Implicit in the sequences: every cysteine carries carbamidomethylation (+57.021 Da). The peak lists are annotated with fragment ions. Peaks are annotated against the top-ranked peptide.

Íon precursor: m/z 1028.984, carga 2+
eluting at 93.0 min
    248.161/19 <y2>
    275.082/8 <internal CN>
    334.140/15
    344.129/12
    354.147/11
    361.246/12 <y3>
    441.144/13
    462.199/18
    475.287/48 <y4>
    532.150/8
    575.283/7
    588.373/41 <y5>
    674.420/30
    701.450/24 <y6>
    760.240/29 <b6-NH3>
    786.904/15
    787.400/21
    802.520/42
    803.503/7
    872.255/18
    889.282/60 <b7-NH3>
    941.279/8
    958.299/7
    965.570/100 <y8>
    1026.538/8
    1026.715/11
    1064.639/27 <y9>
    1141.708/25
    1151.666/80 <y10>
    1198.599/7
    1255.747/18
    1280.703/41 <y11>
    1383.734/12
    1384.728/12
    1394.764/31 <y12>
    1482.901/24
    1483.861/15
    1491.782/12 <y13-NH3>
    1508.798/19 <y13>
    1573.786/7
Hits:
1. CDICNNESVYTLLNLTK, 0.99
Modified residues: only the fixed ones
Formula: C86H141N23O31S2
Bond coverage: 11 of 16
From protein: Zinc finger protein 518A (ZNF518A, Q6AHZ1)
Location: 179-195
Protein's organism: Homo sapiens
Stretches of unproven order: C1-C4, Y10-T11, T16-K17

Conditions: Organism(s): Homo sapiens. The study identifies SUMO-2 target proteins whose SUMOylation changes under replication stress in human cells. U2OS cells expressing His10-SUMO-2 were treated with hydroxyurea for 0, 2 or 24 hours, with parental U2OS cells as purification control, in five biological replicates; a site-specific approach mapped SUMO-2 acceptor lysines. Recorded for this sample: strain: U2OS; treatment: hydroxyurea; time: 24 h; extract: His10-SUMO-2 conjugate purification (denaturing). The protein sample was treated with trypsin for digestion. For these spectra the fragmentation method was HCD.